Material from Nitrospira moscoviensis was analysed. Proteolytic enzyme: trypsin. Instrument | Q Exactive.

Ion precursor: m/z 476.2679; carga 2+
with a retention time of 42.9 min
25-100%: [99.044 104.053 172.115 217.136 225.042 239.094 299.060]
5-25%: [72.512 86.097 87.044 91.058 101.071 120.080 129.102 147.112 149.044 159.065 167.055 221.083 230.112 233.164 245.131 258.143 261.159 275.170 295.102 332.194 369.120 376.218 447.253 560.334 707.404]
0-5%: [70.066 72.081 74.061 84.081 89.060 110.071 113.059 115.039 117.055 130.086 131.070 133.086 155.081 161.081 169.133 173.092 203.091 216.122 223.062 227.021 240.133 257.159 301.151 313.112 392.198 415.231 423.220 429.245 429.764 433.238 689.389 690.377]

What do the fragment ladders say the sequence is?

A precursor at m/z 476.2679 with charge 2+ means a neutral mass of 950.521 Da.

y ladder, read from the C-terminal end, beginning with water plus a proton (19.018):
y1 147.112: +128.094 = K
y2 275.170: +128.058 = Q
y3 376.218: +101.048 = T
y4 447.253: +71.035 = A
y5 560.334: +113.081 = L/I
y6 707.404: +147.070 = F
The whole peptide (MH+) lies 244.12 above the last y ion, matching possibly F + P, or L/I + M (order not shown)

b ions in order from the N-terminus, measured from a proton (1.007):
b2 245.131: +244.124 = possibly F + P, or L/I + M (order not shown)
b3 392.198: +147.067 = F

These steps get as far as <gap 244.124>FLATQK, leaving the gaps open. L is written for L/I.

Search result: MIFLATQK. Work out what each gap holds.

244.124 Da is MI, whose residues add up to 244.125.
Peptide mass: 950.526 Da (calculated).

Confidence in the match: 99%
Peaks accounted for: y1 +K = 147.112, y2 +Q = 275.170, y3 +T = 376.218, y4 +A = 447.253, y5 +L = 560.334, y6 +F = 707.404, b2 +MI = 245.131, b3 +F = 392.198, y1-18 = 129.102, y1-17 = 130.086, y2-18 = 257.159, y2-17 = 258.143, y4-18 = 429.245, y6-18 = 689.389, y6-17 = 690.377, a2 = 217.136, internal AT-18 = 155.081, internal AT = 173.092, internal TQ = 230.112, internal IF-28 = 233.164, internal IF = 261.159, internal ATQ = 301.151, internal FLA = 332.194, T immonium = 74.061, K-17 immonium = 84.081, L/I immonium = 86.097, Q immonium = 101.071, M immonium = 104.053, F immonium = 120.080